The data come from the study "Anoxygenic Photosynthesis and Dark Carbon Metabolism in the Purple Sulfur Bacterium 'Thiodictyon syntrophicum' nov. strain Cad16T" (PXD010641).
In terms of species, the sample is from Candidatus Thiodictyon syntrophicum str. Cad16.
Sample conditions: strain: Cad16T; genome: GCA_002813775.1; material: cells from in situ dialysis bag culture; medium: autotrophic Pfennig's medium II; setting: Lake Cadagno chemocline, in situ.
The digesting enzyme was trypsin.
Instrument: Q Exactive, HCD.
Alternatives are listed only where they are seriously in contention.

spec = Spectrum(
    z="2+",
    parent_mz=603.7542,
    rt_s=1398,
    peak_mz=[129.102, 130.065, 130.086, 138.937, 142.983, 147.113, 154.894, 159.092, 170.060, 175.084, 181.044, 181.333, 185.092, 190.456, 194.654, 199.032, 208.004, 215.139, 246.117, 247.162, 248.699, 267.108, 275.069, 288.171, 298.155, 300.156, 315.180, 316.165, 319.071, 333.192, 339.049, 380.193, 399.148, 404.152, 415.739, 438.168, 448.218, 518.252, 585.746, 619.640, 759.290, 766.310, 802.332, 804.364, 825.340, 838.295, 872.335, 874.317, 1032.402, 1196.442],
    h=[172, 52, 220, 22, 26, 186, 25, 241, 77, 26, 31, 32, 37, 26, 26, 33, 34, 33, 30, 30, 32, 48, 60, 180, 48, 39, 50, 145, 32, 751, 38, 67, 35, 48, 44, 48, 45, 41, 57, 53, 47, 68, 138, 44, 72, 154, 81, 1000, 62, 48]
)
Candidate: no reliable match
Precursor neutral mass: 1205.494 Da